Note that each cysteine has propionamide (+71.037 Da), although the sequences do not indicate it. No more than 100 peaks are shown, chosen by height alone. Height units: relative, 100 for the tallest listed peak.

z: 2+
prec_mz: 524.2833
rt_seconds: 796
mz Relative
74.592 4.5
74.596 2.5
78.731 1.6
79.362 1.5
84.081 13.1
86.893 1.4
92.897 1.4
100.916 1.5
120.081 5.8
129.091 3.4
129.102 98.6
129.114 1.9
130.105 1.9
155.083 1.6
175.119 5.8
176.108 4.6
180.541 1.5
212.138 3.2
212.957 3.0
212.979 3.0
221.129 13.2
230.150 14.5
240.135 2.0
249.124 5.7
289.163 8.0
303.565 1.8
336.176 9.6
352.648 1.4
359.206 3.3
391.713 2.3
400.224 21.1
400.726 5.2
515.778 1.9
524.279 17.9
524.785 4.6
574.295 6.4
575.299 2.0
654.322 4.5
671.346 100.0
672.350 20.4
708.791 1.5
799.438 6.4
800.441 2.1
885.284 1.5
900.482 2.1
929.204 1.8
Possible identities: {"FTKPGVENR": 0.99}
Chemical formula: C46H74N14O14
Theoretical neutral mass: 1046.5509 Da
Mass error: +1.1 ppm
Share of listed intensity explained: 67%
Backbone bonds with an ion: 6 of 8
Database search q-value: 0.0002
Protein match: Sterol carrier protein 2 (SCP2, P07857)
Measured neutral mass: 1046.552 Da
Residues the ladder does not order: G5-E7
Annotated peaks: 84.081: imm. K-NH3 | 120.081: imm. F | 129.114: imm. R | 155.083: internal PG | 175.119: y1 | 212.138: internal TK-H2O | 221.129: a2 | 230.150: internal TK | 249.124: b2 | 289.163: y2 | 336.176: y6 2+ | 359.206: b3-H2O | 391.713: y7-NH3 2+ | 400.224: y7 2+ | 400.726: y7 2+ isotope | 515.778: prec-NH3 2+ | 524.279: prec 2+ | 524.785: prec 2+ isotope | 574.295: y5 | 575.299: y5 isotope | 654.322: y6-NH3 | 671.346: y6 | 672.350: y6 isotope | 799.438: y7 | 800.441: y7 isotope | 900.482: y8

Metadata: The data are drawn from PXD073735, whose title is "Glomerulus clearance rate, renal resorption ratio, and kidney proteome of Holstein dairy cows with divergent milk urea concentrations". The specimen is from Bos taurus. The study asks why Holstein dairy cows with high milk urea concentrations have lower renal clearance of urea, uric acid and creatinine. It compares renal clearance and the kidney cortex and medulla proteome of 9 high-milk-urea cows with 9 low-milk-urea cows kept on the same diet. Conditions of this sample: strain: German Holstein; material: kidney cortex and medulla; medium: total mixed ration, 15% crude protein. The protein sample was treated with trypsin for digestion. Instrument = Q Exactive HF.